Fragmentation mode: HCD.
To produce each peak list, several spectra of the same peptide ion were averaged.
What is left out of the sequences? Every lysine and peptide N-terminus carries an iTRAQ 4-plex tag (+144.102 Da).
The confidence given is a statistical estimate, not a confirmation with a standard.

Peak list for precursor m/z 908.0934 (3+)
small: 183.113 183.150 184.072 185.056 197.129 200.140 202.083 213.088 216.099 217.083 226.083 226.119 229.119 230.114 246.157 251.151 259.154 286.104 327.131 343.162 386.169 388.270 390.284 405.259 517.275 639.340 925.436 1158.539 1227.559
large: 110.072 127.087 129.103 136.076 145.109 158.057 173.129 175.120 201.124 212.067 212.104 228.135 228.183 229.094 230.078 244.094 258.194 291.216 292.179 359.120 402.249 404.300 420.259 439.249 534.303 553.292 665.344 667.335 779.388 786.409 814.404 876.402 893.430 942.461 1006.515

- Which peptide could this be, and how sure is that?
  FFNNFQTDSIDNEINNMNEK (prob. 0.99)

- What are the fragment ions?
  whole tag 145.109 | int(SI-CO) 173.129 | int(SI-H2O) 183.113 | int(IN-CO) 200.140 | int(SI) 201.124 | int(DN-CO) 202.083 | int(QT-H2O) 212.104 | int(NE-CO) 216.099 | int(TD) 217.083 | int(NE-H2O) 226.083 | int(IN) 228.135 | int(NN) 229.094 | int(ID) 229.119 | int(DN) 230.078 | int(QT) 230.114 | int(NE) 244.094 | y1 291.216 | b1 292.179 | int(IDN) 343.162 | int(DNE) 359.120 | y2-H2O 402.249 | y2 420.259 | b2 439.249 | y3-NH3 517.275 | y3 534.303 | b3 553.292 | a4 639.340 | y4 665.344 | b4 667.335 | y5 779.388 | a5 786.409 | b5 814.404 | y6-NH3 876.402 | y6 893.430 | b6-NH3 925.436 | b6 942.461 | y7 1006.515 | b8 1158.539 | b9-H2O 1227.559

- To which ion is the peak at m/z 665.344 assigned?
  mz=665.344; ion=y4; description=the last 4 residues (MNEK), charge 1+

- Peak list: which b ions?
  b1, b2, b3, b4, b5, b6 and b8.

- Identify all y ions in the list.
  y1, y2, y3, y4, y5, y6 and y7.